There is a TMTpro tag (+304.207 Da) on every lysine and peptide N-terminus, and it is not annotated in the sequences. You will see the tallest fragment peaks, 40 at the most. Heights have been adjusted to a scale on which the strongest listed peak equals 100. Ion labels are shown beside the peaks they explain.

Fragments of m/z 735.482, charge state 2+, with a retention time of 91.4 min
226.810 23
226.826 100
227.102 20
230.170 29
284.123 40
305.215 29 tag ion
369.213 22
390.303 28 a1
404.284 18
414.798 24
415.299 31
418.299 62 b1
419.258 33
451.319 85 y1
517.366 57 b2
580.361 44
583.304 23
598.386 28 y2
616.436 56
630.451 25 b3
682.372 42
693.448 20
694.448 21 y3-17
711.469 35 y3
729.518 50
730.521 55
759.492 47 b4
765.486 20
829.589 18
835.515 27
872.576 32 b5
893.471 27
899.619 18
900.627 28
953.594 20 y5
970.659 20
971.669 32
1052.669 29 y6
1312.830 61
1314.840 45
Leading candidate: IVLELFK (99%)
Explained intensity: 35%
Backbone bonds with an ion: 6 of 6
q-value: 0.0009
Protein match: Uncharacterized protein (Bd2805, Q6MJH2)
Residues: 15-21
Organism: Bdellovibrio bacteriovorus
Likely interfering peptide: VLVLVAAPEGIAALEK (3+), giving y2 580.361, b3 616.436, y3 693.448, b4 729.518, y5 835.515, b6 899.619, b7 970.659

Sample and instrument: The sample was obtained from Bdellovibrio bacteriovorus HD100. Recorded for this sample: strain: HD100 and K-12 MG1655; material: cell pellet; genotype: wild type; medium: Ca/HEPES buffer. Cleaved with trypsin. The measurements were made on Orbitrap Fusion Lumos.